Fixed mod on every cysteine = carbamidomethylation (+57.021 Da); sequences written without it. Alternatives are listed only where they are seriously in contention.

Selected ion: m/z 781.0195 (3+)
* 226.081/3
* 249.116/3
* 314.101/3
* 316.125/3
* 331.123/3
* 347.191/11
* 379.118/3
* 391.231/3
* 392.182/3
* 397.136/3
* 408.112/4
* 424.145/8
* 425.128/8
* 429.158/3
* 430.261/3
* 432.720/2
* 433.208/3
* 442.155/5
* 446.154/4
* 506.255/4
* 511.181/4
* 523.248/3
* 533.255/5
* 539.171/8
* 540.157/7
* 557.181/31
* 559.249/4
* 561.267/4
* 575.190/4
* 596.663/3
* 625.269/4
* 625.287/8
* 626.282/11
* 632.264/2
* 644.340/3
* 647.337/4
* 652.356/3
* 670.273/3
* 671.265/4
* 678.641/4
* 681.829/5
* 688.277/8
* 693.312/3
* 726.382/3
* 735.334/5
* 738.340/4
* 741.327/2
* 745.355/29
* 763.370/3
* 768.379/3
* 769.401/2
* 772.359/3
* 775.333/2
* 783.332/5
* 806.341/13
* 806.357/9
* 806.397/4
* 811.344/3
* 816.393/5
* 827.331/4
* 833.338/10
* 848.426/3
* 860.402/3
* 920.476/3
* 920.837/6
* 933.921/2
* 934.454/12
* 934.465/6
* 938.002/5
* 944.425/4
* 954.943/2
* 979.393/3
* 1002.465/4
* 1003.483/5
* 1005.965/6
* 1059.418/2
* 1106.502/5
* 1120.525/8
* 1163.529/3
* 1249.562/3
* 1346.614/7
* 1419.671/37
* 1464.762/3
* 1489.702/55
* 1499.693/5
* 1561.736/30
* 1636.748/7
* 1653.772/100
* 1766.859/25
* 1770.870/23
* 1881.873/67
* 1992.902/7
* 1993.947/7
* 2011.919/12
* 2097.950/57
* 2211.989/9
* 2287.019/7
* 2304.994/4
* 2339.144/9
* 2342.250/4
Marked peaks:
- y_3 +AEK, 347.191
- y_5 +AD, 533.255
- y_8 +ADS, 806.357
- y_9 +K, 934.454
- y_10 +W, 1120.525
- y_11 +E, 1249.562
- y_11^2, 625.287
- y_12^2 +I, 681.829
- y_13 +G, 1419.671
- y_15 +YA, 1653.772
- y_16 +I, 1766.859
- y_17 +D, 1881.873
- y_18^2 +E, 1005.965
- y_19 +S, 2097.950
- y_20 +N, 2211.989
- y_20^2, 1106.502
- b_3 +ENS, 331.123
- b_5 +ED, 575.190
- b_6 +I, 688.277
- b_9 +YAG, 979.393
- y_15-NH3, 1636.748
- y_18-H2O, 1992.902
- b_2-H2O, 226.081
- b_3-NH3, 314.101
- b_4-H2O, 442.155
- b_5-H2O, 557.181
- b_6-H2O, 670.273
- b_7-H2O, 833.338
- precursor-NH3^3, 775.333
- internal DIY, 392.182
Shortlist: {"ENSEDIYAGIEWKADSADAEK": 0.99}
Elemental formula: C100H149N25O40
Precursor error: -1.1 ppm
Share of listed intensity explained: 52%
Source protein: Isocitrate dehydrogenase [NADP] (icd, P08200)
Stretches of unproven order: Y7-A8, A14-S16, A17-D18, A19-K21
Apparently also in the isolation window: IGDLCWAAGDQQAR (2+), giving b_5 559.249, y_7 745.355, y_8 816.393, b_9 944.425, y_9 1002.465

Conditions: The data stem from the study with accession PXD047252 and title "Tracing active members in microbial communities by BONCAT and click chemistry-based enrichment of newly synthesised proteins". The study's record names Saccharomyces cerevisiae and Escherichia coli str. K-12 substr. W3110. Sample details: extract: newly synthesised protein eluate (amino acid-blocked streptavidin beads). Enzyme used for proteolysis: trypsin. Spectra from Bruker Daltonics timsTOF series.